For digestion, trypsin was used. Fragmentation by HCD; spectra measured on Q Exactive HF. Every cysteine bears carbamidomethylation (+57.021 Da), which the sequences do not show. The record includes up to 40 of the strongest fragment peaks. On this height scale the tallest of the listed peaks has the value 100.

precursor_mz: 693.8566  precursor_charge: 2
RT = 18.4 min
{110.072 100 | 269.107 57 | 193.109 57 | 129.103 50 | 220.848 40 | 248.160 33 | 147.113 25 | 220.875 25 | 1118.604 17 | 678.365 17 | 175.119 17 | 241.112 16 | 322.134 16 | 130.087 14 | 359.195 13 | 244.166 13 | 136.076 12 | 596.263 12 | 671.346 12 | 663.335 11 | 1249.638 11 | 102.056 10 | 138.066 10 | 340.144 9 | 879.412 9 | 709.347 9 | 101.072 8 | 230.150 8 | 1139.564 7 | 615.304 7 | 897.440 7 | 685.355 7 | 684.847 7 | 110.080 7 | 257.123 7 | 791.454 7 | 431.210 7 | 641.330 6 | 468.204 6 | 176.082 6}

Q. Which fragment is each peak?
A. {"101.07": "imm. Q", "102.06": "imm. E", "110.07": "imm. H", "129.10": "y1-H2O", "130.09": "y1-NH3", "147.11": "y1", "230.15": "y2-H2O", "241.11": "a2", "248.16": "y2", "257.12": "QQ internal", "269.11": "b2", "322.13": "b3-H2O", "340.14": "b3", "359.20": "y3-H2O", "468.20": "b4", "596.26": "b5", "678.37": "y6", "684.85": "precursor-H2O^2", "685.36": "precursor-NH3^2", "709.35": "b6", "791.45": "y7", "879.41": "b8-H2O", "897.44": "b8", "1118.60": "y10", "1139.56": "b10", "1249.64": "y11"}

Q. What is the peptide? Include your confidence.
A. {"HMAQQLSTLETK": 0.99}

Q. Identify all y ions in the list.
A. y1, y2, y6, y7, y10 and y11.

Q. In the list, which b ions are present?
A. b2, b3, b4, b5, b6, b8 and b10.

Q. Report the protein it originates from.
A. RIFIN (rif, Q2XRE6), residues 69 to 80.

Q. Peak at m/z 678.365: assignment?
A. mz=678.365; ion=y6; description=the last 6 residues (STLETK), charge 1+